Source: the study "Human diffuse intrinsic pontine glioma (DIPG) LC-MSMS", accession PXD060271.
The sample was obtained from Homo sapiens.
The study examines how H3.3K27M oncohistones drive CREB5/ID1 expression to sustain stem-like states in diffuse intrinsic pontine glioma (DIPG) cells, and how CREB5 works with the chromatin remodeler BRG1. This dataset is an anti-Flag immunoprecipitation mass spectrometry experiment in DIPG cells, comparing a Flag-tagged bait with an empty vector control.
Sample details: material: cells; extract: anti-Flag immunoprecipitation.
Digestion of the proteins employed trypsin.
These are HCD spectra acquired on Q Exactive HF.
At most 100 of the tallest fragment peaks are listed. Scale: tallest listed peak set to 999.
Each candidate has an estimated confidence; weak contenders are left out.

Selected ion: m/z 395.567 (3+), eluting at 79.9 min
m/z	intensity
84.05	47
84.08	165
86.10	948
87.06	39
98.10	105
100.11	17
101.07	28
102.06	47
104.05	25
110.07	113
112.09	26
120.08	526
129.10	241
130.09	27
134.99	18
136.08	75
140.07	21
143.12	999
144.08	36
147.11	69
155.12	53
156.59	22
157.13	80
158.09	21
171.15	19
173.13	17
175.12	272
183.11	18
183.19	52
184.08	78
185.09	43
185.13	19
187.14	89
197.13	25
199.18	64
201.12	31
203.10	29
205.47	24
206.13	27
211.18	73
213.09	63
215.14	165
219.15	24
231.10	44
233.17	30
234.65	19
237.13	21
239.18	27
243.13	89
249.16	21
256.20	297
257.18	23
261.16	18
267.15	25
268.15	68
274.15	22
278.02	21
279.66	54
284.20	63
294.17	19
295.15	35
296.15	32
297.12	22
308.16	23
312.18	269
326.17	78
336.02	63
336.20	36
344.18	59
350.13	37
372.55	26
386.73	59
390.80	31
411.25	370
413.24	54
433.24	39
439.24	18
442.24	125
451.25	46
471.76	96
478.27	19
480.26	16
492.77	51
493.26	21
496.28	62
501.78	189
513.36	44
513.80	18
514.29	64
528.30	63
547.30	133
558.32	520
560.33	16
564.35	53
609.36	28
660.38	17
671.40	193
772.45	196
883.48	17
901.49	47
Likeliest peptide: [Carbamidomethyl]-LLETLFVHR
ID confidence: 70%
Measured neutral mass: 1183.679 Da
Peaks accounted for: 175.12 -> y(1); 312.18 -> y(2); 156.59 -> y(2)++; 411.25 -> y(3); 206.13 -> y(3)++; 558.32 -> y(4); 279.66 -> y(4)++; 671.40 -> y(5); 336.20 -> y(5)++; 772.45 -> y(6); 386.73 -> y(6)++; 901.49 -> y(7); 451.25 -> y(7)++; 284.20 -> b(2); 413.24 -> b(3); 514.29 -> b(4); 158.09 -> y(1)-NH3; 295.15 -> y(2)-NH3; 883.48 -> y(7)-H2O; 442.24 -> y(7)-H2O++; 496.28 -> b(4)-H2O; 609.36 -> b(5)-H2O; 143.12 -> a(1); 256.20 -> a(2); 187.14 -> int TL-CO; 197.13 -> int TL-H2O; 203.10 -> int ET-CO; 213.09 -> int ET-H2O; 215.14 -> int TL; 231.10 -> int ET; 233.17 -> int LF-CO; 237.13 -> int VH; 243.13 -> int LE; 261.16 -> int LF; 326.17 -> int LET-H2O; 344.18 -> int LET; 84.05 -> imm. E-H2O; 86.10 -> imm. L/I; 102.06 -> imm. E; 110.07 -> imm. H; 112.09 -> imm. R-NH3; 120.08 -> imm. F